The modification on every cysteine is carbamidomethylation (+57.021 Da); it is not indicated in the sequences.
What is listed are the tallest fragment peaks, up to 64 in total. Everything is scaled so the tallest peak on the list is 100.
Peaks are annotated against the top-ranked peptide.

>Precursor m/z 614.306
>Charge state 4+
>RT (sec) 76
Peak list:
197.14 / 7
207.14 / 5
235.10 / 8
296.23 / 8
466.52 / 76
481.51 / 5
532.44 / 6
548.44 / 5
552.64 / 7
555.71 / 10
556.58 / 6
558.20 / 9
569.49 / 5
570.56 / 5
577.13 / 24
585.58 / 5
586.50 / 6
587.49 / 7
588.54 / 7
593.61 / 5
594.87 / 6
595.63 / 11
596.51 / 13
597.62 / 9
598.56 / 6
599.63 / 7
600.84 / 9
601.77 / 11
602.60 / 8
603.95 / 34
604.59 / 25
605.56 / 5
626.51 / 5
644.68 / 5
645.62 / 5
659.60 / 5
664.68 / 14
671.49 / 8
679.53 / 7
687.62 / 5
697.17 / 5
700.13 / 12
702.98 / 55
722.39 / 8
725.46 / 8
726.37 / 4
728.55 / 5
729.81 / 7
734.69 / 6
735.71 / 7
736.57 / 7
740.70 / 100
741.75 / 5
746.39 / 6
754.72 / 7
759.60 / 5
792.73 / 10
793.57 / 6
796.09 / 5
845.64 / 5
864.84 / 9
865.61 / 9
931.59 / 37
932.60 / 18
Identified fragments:
| m/z | ion |
|---|---|
| 740.70 | y20^3 |
| 702.98 | y19^3 |
| 577.13 | y16^3 |
| 664.68 | y18^3 |
| 596.51 | b11-H2O^2 |
| 700.13 | y13^2 |
| 792.73 | y14^2 |
| 558.20 | y15^3 |
| 864.84 | y16^2 or b16-H2O^2 |
| 725.46 | b6 |
| 235.10 | b2 |
| 207.14 | a2 |
| 726.37 | b6 isotope |
Putative peptide: AYIDYVGSWGPMVLGHNHPAIR via the M+1 peak 80%; or AYIDYVGSWGPMVLGHN(deam)HPAIR 10%
Neutral mass: 2453.195 Da (M+1 peak)

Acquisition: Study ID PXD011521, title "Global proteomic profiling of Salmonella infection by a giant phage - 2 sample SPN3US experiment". Proteolysis: trypsin. Instrument of acquisition: LTQ Orbitrap Velos. The fragment scans are low resolution (about ±0.5 m/z).